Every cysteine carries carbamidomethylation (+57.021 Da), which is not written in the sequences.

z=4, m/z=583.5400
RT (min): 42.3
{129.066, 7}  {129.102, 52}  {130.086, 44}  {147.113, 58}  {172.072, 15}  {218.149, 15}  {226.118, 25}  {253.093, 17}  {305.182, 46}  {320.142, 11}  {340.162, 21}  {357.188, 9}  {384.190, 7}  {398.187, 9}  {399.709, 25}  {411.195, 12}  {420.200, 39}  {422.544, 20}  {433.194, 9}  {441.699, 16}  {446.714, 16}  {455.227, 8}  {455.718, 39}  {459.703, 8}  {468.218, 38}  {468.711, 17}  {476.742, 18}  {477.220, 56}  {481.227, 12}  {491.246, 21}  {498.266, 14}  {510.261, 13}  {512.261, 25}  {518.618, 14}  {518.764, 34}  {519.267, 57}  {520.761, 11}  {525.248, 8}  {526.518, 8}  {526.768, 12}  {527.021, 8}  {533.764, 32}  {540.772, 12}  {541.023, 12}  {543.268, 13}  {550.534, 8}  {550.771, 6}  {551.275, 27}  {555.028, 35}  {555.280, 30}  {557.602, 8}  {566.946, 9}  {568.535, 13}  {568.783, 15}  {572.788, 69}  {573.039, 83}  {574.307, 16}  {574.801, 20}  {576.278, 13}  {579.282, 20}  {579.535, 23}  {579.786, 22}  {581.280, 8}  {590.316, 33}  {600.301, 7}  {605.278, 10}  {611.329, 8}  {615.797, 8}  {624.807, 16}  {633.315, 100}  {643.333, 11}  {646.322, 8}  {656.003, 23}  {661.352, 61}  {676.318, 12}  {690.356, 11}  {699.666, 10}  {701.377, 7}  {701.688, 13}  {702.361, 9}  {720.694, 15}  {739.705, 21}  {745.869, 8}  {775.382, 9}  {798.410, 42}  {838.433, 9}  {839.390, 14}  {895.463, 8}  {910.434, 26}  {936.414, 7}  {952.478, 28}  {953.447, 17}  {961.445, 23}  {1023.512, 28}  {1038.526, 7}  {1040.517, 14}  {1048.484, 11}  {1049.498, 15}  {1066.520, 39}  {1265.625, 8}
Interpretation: [Carbamyl]-AGGHCRLSAIPQNQHAVADSAK
Probability correct: 0.70
Other contenders: something unlisted - 0.30
Precursor neutral mass: 2330.131 Da
Assignments:
y12^2	633.315
y7	661.352
y1	147.113
b9^2	477.220
y1-H2O	129.102
y3	305.182
y1-NH3	130.086
y8	798.410
b10	1066.520
b9-H2O^2	468.218
y21^4	555.028
y6	590.316
b10^2	533.764
y21^4 13C	555.280
internal-PQ	226.118
y8^2	399.709
y18^3	656.003
parent-NH3^4 13C	579.535
parent-NH3^4 13C2	579.786
y5	491.246
y21^3	739.705
internal-PQN	340.162
y12^3	422.544
parent-NH3^4	579.282
b9-NH3^2	468.711
y12-NH3^2	624.807
b8^2	441.699
y20^3	720.694
b10-NH3	1049.498
b2	172.072
y2	218.149
y10	1040.517
y11-NH3^2	576.278
y19^3	701.688
internal-PQNQHA	676.318
y20^4 13C	541.023
y19^4 13C	526.768
y20^4	540.772
y10^2	520.761
internal-PQNQH	605.278
b7^2	398.187
b8-NH3^2	433.194
y12	1265.625
y19^4 13C2	527.021
b16^3	581.280
y19^4	526.518
b15^3	557.602
b10-NH3^2	525.248
b12^2	646.322
y9-NH3^2	455.227
a10	1038.526
b9-NH3	936.414

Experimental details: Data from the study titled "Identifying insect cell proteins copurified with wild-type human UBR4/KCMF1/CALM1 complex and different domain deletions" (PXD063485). The sample material stems from Trichoplusia ni. The sample: strain: High Five cells; material: purified recombinant human UBR4/KCMF1/CALM1 complex with copurified insect proteins; extract: HisTrap affinity and size-exclusion purification. Proteins were proteolysed with trypsin. For these measurements the instrument was Orbitrap Exploris 480 and fragmentation was done by HCD.